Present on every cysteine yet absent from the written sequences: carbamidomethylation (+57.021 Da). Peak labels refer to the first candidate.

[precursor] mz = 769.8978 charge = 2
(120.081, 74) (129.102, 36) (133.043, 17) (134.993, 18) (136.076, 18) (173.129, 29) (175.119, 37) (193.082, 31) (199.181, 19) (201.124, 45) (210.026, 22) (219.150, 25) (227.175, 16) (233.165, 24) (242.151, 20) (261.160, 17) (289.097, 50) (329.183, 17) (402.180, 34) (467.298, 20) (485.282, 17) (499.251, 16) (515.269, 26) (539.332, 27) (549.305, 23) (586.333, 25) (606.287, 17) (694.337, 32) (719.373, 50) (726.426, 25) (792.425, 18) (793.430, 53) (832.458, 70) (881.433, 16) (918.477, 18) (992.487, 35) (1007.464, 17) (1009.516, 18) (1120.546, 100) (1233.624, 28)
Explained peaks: 193.08: y2 +SS, 606.29: b5, 719.37: b6 +I, 832.46: b7 +I, 992.49: b8 +C, 1120.55: b9 +Q, 1233.62: b10 +I, 402.18: internal-ICQ, 515.27: internal-IICQ, 120.08: imm(F), 133.04: imm(C(cam))
Peptide: FTNKDIICQIISS
Chance of being right: 0.99
PTMs: only the fixed ones
Elemental formula: C67H111N17O22S
Error: +0.0 ppm
Share of listed intensity explained: 40%
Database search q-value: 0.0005
Source protein: Large ribosomal subunit protein uL18 (RPL5, P26321)
Residues: 55-67
Measured neutral mass: 1537.781 Da

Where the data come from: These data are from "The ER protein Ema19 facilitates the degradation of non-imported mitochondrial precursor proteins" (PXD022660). Species listed for the study: Chlamydomonas reinhardtii and Saccharomyces cerevisiae. Recorded for this sample: material: cell lysate; medium: full medium with 2% glucose; extract: GFP-Trap co-immunoprecipitation, on-bead tryptic digest. Proteins were digested with trypsin. The peptides were measured on Q Exactive HF. Charge deconvolution was applied to those fragments whose charge was readable.